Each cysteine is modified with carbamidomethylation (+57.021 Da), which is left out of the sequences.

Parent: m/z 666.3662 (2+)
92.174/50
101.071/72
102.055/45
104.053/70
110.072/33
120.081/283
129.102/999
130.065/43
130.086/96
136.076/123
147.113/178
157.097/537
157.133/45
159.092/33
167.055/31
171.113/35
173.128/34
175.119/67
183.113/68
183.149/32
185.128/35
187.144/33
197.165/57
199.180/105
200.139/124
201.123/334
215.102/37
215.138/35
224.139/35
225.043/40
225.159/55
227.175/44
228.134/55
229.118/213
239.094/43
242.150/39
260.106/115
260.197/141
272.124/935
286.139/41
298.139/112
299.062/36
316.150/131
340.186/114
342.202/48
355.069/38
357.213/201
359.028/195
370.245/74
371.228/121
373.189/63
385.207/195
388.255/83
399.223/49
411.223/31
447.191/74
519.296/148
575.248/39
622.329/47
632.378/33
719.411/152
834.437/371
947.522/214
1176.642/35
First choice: GVDLIDSLMQLK, very high
Elemental formula: C58H102N14O19S; Calculated monoisotopic mass: 1330.7166 Da; Error: +0.9 ppm; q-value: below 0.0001; Observed mass: 1330.718 Da; Residues the ladder does not order: G1-V2
Assigned peaks:
a2: 129.102
b3: 272.124
b2: 157.097
y7: 834.437
int. SL: 201.123
y8: 947.522
int. DL: 229.118
a4: 357.213
b4: 385.207
y1: 147.113
y6: 719.411
y4: 519.296
y2: 260.197
int. IDS: 316.150
y3-NH3: 371.228
int. MQ: 260.106
int. IDS-H2O: 298.139
int. LI-CO: 199.180
y1-NH3: 130.086
y3: 388.255
y3-H2O: 370.245
int. DSLM: 447.191
imm Q: 101.071
imm M: 104.053
int. SL-H2O: 183.113
int. LMQ: 373.189
int. DLI: 342.202
int. LI: 227.175
int. QL: 242.150
int. VD: 215.102
int. SL-CO: 173.128
y5: 632.378

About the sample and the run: Organism(s): Aliivibrio salmonicida LFI1238. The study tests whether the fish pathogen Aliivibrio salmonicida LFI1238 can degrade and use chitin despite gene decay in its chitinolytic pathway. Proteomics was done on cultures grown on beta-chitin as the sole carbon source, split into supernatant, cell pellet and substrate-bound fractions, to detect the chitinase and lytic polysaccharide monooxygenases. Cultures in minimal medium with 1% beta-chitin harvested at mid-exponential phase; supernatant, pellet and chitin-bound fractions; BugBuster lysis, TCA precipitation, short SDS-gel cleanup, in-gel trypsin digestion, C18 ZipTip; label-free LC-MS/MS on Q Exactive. Sample details: strain: LFI1238; medium: minimal medium with 1% beta-chitin as sole carbon source; time: mid-exponential phase. Cleavage enzyme: trypsin. Precursors were fragmented using HCD; instrument: Q Exactive.